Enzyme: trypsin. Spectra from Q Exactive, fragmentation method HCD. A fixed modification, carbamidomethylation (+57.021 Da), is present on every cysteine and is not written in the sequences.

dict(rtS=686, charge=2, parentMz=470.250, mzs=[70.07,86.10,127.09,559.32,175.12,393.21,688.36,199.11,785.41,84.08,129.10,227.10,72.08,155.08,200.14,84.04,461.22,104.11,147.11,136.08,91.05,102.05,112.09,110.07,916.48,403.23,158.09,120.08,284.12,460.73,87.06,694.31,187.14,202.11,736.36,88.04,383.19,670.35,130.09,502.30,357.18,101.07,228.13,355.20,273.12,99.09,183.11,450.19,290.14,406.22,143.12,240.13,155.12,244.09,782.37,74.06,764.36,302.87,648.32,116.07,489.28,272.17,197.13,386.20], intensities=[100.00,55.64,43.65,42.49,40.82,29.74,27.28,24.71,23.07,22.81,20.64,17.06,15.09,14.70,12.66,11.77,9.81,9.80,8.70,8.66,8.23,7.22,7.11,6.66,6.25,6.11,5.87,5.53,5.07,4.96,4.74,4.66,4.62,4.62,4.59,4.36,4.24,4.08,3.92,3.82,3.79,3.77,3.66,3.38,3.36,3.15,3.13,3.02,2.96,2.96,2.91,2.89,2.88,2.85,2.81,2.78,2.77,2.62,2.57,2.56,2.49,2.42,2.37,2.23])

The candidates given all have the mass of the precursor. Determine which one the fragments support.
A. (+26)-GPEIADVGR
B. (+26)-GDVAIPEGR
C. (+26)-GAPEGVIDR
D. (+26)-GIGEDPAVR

C, that is, (+26)-GAPEGVIDR. Ion types: b and y; matched: 2 for A, 2 for B, 10 for C and 4 for D.

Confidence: 85%
Explained peaks: 70.07 imm. P, 72.08 imm. V, 84.04 b1, 86.10 imm. L/I, 88.04 imm. D, 102.05 imm. E, 112.09 imm. R-NH3, 127.09 a2, 155.08 b2, 158.09 y1-NH3, 175.12 y1, 199.11 internal PE-CO, 227.10 internal PE, 273.12 y2-NH3, 284.12 internal PEG, 290.14 y2, 383.19 internal PEGV, 386.20 y3-NH3, 393.21 y7^2, 403.23 y3, 502.30 y4, 559.32 y5, 670.35 y6-H2O, 688.36 y6, 785.41 y7